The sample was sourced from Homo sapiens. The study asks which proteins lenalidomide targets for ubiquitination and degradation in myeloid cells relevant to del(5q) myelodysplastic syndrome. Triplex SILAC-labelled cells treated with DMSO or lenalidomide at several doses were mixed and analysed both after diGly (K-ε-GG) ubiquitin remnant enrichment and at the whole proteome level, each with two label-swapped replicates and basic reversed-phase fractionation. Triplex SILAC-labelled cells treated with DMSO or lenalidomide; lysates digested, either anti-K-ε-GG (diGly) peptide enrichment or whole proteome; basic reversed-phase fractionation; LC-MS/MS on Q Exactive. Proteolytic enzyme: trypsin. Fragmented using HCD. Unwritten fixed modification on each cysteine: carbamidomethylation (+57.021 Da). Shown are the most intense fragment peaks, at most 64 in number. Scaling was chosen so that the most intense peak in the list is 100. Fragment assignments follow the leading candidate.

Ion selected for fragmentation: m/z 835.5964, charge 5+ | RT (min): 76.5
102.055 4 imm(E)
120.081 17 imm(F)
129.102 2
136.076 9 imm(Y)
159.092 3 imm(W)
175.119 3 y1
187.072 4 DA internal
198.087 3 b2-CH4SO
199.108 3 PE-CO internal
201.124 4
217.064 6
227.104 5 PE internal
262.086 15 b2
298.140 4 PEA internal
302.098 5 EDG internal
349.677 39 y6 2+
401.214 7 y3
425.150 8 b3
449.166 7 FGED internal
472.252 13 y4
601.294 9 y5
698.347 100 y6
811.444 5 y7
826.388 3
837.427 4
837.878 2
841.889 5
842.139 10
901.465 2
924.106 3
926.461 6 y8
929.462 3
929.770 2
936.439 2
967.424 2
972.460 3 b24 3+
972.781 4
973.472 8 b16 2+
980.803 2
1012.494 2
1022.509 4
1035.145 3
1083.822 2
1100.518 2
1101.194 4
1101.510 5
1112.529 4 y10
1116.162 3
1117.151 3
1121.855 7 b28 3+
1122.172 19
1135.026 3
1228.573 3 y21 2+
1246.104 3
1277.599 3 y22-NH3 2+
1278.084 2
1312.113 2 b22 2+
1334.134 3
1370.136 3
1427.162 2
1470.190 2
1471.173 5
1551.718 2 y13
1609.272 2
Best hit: M(ox)NYSDAIVWLKEHDVKKEDGTFYEFGEDIPEAPER - 0.90
Elemental formula: C187H273N45O62S; Mass error: +3.4 ppm; Share of listed intensity explained: 70%; Bonds covered: 14 of 34; Species: Homo sapiens; Measured neutral mass: 4172.946 Da; Order not shown by the fragments: M1-N2, S4-D14, V15-K16, K17-F22, Y23-E24, G26-E27, P33-E34